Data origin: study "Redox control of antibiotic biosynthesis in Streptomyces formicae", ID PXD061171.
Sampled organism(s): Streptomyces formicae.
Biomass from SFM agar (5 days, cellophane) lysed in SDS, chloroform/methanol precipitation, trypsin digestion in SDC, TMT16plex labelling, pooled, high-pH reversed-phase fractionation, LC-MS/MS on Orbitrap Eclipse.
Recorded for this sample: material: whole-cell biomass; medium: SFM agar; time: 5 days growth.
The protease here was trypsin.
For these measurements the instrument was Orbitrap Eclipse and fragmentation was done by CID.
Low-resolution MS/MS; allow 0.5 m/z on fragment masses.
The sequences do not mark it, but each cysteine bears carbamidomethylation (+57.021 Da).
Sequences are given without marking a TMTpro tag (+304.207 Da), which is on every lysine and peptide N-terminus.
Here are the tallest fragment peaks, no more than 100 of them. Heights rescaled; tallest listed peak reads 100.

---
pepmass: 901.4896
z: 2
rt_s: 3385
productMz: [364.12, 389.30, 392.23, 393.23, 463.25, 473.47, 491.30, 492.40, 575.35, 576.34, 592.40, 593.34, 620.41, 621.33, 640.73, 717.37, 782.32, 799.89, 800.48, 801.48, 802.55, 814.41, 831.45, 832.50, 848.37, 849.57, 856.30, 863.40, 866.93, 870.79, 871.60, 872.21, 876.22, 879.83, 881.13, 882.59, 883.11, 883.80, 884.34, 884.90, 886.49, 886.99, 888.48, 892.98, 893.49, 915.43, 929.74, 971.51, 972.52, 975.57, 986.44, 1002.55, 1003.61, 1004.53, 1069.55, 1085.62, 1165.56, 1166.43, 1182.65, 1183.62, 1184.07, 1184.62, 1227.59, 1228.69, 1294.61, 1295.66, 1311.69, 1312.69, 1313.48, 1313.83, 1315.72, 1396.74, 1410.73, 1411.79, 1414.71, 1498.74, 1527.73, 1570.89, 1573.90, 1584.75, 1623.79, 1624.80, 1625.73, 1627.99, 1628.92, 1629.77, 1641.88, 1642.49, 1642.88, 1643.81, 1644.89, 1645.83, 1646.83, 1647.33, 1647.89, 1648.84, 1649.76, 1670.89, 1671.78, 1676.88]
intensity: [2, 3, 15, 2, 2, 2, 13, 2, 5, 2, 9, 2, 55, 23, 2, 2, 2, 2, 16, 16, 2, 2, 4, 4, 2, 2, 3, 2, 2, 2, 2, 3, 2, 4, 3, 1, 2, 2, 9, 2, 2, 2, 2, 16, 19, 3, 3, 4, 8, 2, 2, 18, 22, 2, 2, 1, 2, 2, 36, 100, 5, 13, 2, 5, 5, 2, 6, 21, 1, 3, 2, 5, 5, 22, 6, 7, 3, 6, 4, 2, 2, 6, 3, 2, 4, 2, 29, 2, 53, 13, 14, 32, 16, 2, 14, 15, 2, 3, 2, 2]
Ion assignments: 389.30 y3 | 392.23 b1 | 393.23 b1 13C | 463.25 a2 | 491.30 b2 | 492.40 b2 13C | 575.35 y5 | 592.40 a3 | 620.41 b3 | 621.33 b3 13C | 800.48 y7 | 831.45 b5 | 971.51 y9 | 1002.55 b7 | 1165.56 y11-NH3 | 1182.65 y11 | 1294.61 y12-NH3 | 1295.66 y12-NH3 13C | 1311.69 y12 | 1396.74 b11-NH3 | 1410.73 y13
Best candidate: SVEPNGNPQSVLTR, 99%
Calculated mass: 1800.9655 Da; Precursor error: -0.5 ppm; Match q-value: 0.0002; Source protein: Putative secreted solute-binding protein (KY5_3679c, A0A291QB37); Residues: 400-413; Residues the ladder does not order: P4-N5, G6-N7, P8-Q9, S10-V11, L12-R14